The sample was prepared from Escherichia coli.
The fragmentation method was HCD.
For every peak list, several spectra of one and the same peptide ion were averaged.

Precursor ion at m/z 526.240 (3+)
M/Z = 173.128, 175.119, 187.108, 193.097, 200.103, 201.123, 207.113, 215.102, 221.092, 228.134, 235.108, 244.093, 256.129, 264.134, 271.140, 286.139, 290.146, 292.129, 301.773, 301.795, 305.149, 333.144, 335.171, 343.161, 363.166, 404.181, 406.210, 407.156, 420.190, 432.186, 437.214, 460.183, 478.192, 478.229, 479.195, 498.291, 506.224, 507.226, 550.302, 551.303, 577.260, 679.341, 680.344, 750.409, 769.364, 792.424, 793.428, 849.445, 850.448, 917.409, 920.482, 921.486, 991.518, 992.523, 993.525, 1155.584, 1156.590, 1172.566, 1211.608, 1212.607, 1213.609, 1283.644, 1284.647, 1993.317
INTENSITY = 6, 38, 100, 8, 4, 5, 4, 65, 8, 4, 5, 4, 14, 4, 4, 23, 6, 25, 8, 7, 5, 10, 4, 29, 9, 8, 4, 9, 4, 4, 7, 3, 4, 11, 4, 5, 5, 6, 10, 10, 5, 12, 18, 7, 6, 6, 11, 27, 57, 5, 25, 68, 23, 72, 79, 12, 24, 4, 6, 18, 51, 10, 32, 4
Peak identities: y1+ +R 175.12, y2+ +D 290.15, y3+ +F 437.21, y4+ +L 550.30, y5+ +E 679.34, y6+ +L 792.42, y7+ +G 849.45, y8+ +A 920.48, y9+ +A 991.52, b2+ +DV 215.10, b3+ +A 286.14, b4+ +G 343.16, y3-NH3+ 420.19, a2+ 187.11, internal AAG 200.10, internal VAG 228.13
Peptide: DVAGY(+79.97)AAGLELFDR (confidence 99%)
Modifications: phosphorylation on Y5
Calculated monoisotopic mass: 1575.6970 Da